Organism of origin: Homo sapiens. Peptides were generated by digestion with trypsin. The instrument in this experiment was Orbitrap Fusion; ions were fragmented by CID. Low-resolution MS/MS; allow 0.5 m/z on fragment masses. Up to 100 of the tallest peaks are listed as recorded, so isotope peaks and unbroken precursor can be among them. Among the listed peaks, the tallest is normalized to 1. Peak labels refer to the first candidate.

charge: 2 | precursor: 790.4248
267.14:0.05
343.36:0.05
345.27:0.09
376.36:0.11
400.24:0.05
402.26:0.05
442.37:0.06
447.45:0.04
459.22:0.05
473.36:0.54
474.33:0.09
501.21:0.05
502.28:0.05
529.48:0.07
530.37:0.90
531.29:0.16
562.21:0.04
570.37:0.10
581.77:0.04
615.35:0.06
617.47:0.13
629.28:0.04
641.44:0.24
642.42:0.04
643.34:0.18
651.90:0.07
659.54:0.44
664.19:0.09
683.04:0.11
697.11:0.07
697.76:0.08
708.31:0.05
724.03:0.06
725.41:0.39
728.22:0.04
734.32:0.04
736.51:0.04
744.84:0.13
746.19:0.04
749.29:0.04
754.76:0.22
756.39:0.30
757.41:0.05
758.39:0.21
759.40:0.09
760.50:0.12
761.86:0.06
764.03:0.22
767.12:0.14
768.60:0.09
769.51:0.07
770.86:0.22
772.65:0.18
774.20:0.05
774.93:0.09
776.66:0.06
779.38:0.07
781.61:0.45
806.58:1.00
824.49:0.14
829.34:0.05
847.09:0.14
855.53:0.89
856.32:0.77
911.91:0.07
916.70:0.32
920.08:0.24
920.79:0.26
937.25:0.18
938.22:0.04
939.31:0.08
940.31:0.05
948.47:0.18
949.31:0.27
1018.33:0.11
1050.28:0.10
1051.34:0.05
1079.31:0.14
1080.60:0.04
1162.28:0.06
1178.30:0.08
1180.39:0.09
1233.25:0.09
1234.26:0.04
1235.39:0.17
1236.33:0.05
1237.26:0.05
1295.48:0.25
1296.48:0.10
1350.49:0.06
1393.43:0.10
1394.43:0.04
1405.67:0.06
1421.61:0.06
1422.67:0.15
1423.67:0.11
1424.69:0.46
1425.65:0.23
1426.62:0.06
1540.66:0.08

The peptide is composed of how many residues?
Peptide length = 11 residues.

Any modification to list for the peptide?
Yes. Modification entry: a TMT 6/10/11-plex tag on the N-terminus and carbamidomethylation on C8.

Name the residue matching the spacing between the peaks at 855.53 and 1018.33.
Observed difference: 162.80. Matching residue: tyrosine (Y). Residue mass: 163.06.

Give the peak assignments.
345.27 b1
502.28 a3
530.37 b3
531.29 b3 iso1
562.21 y4
615.35 a4
643.34 b4
708.31 y5-NH3
725.41 y5
756.39 b5
757.41 b5 iso1
781.61 precursor-H2O++
824.49 y6
855.53 b6
937.25 y7
938.22 y7 iso1
1018.33 b7
1405.67 b10

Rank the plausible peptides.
{"[TMT6plex]-DGQILVYC[Carbamidomethyl]LNR": "99%"}

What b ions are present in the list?
b1, b3, b4, b5, b6, b7 and b10.